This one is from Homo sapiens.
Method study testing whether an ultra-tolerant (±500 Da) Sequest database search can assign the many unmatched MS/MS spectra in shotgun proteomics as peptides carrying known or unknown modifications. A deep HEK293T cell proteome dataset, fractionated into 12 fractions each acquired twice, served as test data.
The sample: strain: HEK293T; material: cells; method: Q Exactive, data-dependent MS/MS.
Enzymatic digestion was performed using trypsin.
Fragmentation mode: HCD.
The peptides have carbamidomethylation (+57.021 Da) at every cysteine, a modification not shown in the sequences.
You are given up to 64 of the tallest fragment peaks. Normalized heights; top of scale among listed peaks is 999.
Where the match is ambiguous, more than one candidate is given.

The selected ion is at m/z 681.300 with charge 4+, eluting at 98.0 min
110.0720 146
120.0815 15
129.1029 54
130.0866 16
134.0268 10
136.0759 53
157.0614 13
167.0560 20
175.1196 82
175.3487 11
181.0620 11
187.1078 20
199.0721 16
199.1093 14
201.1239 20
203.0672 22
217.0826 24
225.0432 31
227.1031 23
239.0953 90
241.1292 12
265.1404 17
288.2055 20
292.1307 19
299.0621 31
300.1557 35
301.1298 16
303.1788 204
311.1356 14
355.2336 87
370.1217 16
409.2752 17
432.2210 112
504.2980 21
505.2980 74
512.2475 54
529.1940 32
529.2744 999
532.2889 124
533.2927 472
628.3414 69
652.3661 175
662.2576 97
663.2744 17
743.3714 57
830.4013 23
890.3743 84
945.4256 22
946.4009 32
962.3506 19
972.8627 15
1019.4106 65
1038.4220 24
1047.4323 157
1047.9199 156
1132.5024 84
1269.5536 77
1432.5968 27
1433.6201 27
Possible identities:
#1 TRCEDLDELHYQDTDSDVPEQR as its M+1 isotope | highly likely, 90%
PTMs: only the fixed ones
Cleavages seen: 13 of 21
Protein match: Myb-related protein B (MYBL2, P10244)
Protein positions: 5-26
Species: Homo sapiens
Neutral mass: 2721.171 Da (M+1 peak)
Order not shown by the fragments: T1-D5, L6-D7, Y11-T14
Peak assignments:
110.0720 146 imm. H
120.0815 15 ?
129.1029 54 ?
130.0866 16 ?
134.0268 10 ?
136.0759 53 imm. Y
157.0614 13 ?
167.0560 20 ?
175.1196 82 y1
175.3487 11 ?
181.0620 11 ?
187.1078 20 ?
199.0721 16 DT-H2O internal
199.1093 14 PE-CO internal
201.1239 20 ?
203.0672 22 DS internal
217.0826 24 DT internal
225.0432 31 ?
227.1031 23 PE internal
239.0953 90 ?
241.1292 12 b2-NH3
265.1404 17 y4++
288.2055 20 ?
292.1307 19 YQ internal
299.0621 31 ?
300.1557 35 ?
301.1298 16 HY internal
303.1788 204 y2
311.1356 14 ?
355.2336 87 ?
370.1217 16 ?
409.2752 17 ?
432.2210 112 y3
504.2980 21 ?
505.2980 74 ?
512.2475 54 y4-NH3
529.1940 32 ?
529.2744 999 y4
532.2889 124 ?
533.2927 472 ?
628.3414 69 y5
652.3661 175 ?
662.2576 97 b5
663.2744 17 ?
743.3714 57 y6
830.4013 23 y7
890.3743 84 b7
945.4256 22 y8
946.4009 32 b15++
962.3506 19 ?
972.8627 15 ?
1019.4106 65 b8
1038.4220 24 b17-H2O++
1047.4323 157 b17++
1047.9199 156 ?
1132.5024 84 b9
1269.5536 77 b10
1432.5968 27 ?
1433.6201 27 ?